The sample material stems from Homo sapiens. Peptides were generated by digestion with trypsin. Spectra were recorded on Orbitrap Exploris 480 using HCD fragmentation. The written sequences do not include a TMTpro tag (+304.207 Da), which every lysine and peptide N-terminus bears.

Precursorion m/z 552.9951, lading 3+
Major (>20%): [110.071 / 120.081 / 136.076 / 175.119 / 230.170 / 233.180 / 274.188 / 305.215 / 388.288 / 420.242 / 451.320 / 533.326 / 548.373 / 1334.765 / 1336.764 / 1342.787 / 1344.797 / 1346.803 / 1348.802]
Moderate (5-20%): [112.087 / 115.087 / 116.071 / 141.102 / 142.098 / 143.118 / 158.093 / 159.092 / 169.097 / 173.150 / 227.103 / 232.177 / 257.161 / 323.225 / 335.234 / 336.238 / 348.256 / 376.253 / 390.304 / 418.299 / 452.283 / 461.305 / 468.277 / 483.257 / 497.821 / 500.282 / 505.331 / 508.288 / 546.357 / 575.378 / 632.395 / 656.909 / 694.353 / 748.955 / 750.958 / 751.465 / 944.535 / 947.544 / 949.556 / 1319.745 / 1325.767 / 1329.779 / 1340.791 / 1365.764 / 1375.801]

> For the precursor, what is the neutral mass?
A neutral mass of 1655.963 Da follows from (m/z − 1.00728) × 3.

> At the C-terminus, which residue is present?
Arginine (R).

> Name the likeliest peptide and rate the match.
AKWYPEVR [very high, 99%]

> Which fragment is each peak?
175.119: y1; 274.188: y2; 500.282: y4; 376.253: b1; 497.821: b3++; 158.093: y1-NH3; 257.161: y2-NH3; 483.257: y4-NH3; 348.256: a1; 112.087: Imm-R-NH3; 136.076: Imm-Y; 159.092: Imm-W; 305.215: tag ion

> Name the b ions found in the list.
b1 and b3.

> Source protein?
Ras-related C3 botulinum toxin substrate 1 (RAC1, P63000), residues 95 to 102 (shared; other genes: 1).

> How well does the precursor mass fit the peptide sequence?
theoretical_mz=552.9954; error=-0.6 ppm.